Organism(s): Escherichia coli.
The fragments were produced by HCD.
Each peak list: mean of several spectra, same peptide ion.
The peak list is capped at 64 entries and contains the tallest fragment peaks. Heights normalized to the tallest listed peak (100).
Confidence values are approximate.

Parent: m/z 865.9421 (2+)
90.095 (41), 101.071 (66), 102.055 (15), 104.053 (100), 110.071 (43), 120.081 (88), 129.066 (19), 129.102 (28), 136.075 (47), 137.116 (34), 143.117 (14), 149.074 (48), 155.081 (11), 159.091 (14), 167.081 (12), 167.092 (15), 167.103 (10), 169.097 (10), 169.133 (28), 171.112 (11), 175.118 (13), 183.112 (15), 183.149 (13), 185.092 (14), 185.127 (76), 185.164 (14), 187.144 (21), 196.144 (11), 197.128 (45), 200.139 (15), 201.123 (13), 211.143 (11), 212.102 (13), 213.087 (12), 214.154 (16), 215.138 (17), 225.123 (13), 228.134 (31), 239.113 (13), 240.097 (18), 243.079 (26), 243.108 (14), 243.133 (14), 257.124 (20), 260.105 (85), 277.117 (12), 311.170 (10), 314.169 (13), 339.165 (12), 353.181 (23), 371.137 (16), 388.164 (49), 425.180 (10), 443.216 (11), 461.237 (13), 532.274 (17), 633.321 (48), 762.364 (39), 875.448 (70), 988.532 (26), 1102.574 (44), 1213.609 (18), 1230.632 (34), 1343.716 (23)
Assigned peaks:
mz,ion
101.071,Q immonium
102.055,E immonium
104.053,M immonium
120.081,F immonium
185.127,y1
200.139,internal NI-CO
215.138,internal IE-CO
225.123,internal IE-H2O
228.134,internal NI
243.079,b2-NH3
243.108,internal QN
243.133,internal IE
257.124,internal QQ
260.105,b2
277.117,internal FE
314.169,y2
371.137,b3-NH3
388.164,b3
461.237,y3
532.274,y4
633.321,y5
762.364,y6
875.448,y7
988.532,y8
1102.574,y9
1213.609,y10-NH3
1230.632,y10
1343.716,y11
Best match: MQQLQNIIETAFER(+10.01)
Confidence: 99%
Alternatives: none found
Calculated monoisotopic mass: 1729.8697 Da | Stretches of unproven order: M1-Q2